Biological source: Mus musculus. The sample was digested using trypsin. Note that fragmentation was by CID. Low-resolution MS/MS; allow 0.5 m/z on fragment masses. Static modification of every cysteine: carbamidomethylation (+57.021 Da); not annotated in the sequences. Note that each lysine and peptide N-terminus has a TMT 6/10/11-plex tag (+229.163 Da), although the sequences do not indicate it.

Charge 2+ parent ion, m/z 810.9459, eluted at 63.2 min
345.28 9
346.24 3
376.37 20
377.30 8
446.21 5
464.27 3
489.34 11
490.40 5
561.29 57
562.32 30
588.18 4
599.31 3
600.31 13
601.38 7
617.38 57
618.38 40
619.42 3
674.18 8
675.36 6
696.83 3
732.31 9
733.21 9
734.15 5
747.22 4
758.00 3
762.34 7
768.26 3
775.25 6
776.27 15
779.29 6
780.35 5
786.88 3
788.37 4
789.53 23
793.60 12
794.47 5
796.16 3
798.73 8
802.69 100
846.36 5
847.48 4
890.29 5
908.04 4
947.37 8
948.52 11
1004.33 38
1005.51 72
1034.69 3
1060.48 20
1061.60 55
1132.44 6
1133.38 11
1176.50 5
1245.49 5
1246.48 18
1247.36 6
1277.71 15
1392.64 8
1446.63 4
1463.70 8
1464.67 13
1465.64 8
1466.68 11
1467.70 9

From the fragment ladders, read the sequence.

The neutral mass of the precursor (m/z 810.9459, 2+) is 1619.877 Da.

Series: y; read from: C-terminus; start: water plus a proton (19.018):
y1 376.37: +357.35 = K(+229.16)
y2 489.34: +112.97 = L/I
y3 617.38: +128.04 = Q
y4 732.31: +114.93 = D
y5 846.36: +114.05 = N
y6 947.37: +101.01 = T
y7 1060.48: +113.11 = L/I
Taking the last y ion from MH+ leaves 560.40 = a gap of unknown composition

b series from the N-terminal end, starting value H+ (1.007):
b1 345.28: +344.27 = D with the terminal +229.16
b2 446.21: +100.93 = T
b3 561.29: +115.08 = D
b4 674.18: +112.89 = L/I
b5 775.25: +101.07 = T
b7 1004.33: +229.08 = a gap, perhaps D + N, or Q + T
b8 1132.44: +128.11 = Q
b9 1245.49: +113.05 = L/I
End of the b ladder to MH+ - H2O: 357.38 = K(+229.16)

Peptide matched to the spectrum: DTDLTNDQIK, computed mass 1619.877 Da. Telling L from I takes more than these masses.

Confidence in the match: 0.99
Ion assignments: 345.28 (b1), 376.37 (y1), 446.21 (b2), 489.34 (y2), 561.29 (b3), 599.31 (y3-H2O), 600.31 (y3-NH3), 601.38 (y3-NH3 13C), 617.38 (y3), 674.18 (b4), 732.31 (y4), 775.25 (b5), 846.36 (y5), 947.37 (y6), 1004.33 (b7), 1060.48 (y7), 1132.44 (b8), 1245.49 (b9)